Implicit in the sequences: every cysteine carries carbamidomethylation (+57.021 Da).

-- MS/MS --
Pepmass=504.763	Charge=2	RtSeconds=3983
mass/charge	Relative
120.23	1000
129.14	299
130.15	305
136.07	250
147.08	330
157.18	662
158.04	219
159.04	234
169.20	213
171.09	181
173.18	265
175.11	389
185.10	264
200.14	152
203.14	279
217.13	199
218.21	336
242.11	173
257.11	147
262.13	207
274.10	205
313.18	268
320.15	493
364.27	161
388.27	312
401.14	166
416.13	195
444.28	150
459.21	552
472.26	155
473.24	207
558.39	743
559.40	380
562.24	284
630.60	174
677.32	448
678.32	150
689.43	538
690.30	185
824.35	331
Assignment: DGFMVAGLAK - 99%
PTMs: none
Molecular formula: C45H73N11O13S
Monoisotopic mass: 1007.5110 Da
Matched intensity: 49%
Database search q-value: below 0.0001
Protein: Type III restriction enzyme (MSMEI_1204, I7F7X4)
Species: Mycolicibacterium smegmatis
Measured neutral mass: 1007.511 Da
Residues the ladder does not order: D1-G2
Fragment annotation:
y1: 147.08
y2: 218.21
y4: 388.27
y5: 459.21
y6: 558.39
y7: 689.43
b2: 173.18
b3: 320.15
b7: 678.32
y1-H2O: 129.14
y1-NH3: 130.15
y2-H2O: 200.14
y3-H2O: 313.18
F immonium: 120.23
y7 isotope: 690.30

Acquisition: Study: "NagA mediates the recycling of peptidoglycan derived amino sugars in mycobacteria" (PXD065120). The sample was sourced from Mycolicibacterium smegmatis. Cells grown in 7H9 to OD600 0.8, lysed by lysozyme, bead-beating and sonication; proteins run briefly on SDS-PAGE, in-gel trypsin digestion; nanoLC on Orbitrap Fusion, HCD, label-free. Experimental condition: material: whole cells; medium: Middlebrook 7H9; time: mid-exponential phase (OD600 0.8); genotype: wild type. Digest: trypsin. The spectra were recorded on Orbitrap Fusion. Fragment tolerance: 0.5 m/z.